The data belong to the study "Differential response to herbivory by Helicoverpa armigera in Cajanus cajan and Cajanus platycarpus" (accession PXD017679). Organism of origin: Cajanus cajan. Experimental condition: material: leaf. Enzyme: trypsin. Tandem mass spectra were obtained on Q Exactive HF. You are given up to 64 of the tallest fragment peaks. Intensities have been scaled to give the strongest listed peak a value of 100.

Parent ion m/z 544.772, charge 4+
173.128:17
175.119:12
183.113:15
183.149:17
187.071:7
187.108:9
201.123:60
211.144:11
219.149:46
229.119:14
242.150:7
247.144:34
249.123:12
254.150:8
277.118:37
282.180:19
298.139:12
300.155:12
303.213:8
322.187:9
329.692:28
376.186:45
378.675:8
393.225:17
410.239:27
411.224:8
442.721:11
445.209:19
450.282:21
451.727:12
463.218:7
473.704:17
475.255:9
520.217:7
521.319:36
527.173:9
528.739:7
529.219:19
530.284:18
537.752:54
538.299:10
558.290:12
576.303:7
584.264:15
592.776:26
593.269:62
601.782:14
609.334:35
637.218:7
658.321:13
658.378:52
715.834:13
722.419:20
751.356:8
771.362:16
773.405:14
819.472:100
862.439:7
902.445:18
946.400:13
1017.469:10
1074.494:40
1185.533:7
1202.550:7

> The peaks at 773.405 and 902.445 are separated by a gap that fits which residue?
The match is glutamate (E): gap 129.040, residue mass 129.043.

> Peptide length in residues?
Its length is 19 residues.

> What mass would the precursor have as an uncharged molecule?
First m/z − 1.00728, then × 4: 2175.059 Da.

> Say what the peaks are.
303.21 y2 +RK, 450.28 y3 +F, 521.32 y4 +A, 658.38 y5 +H, 329.69 y5++, 773.41 y6 +D, 902.45 y7 +E, 451.73 y7++, 1017.47 y8 +D, 1074.49 y9 +G, 537.75 y9++, 1202.55 y10 +Q, 601.78 y10++, 658.32 y11++ +L, 715.83 y12++ +D, 751.36 y13++ +A, 247.14 b2 +VF, 376.19 b3 +E, 475.26 b4 +V, 442.72 y7-H2O++, 1185.53 y10-NH3, 592.78 y10-H2O++, 593.27 y10-NH3++, 219.15 a2, 173.13 SL-CO internal, 183.11 SL-H2O internal, 187.07 AD internal, 187.11 VS internal, 201.12 SL internal, 229.12 EV internal, 242.15 LQ internal, 249.12 FE-CO internal, 277.12 FE internal, 300.16 LAD internal, 463.22 FEVS internal

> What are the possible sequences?
* VFEVSLADLQGDEDHAFRK, probability 0.99
Probable second peptide in the scan: GVIPLAYSIR [z=2] - 175.12 y1, 538.30 y4, 609.33 y5, 722.42 y6, 819.47 y7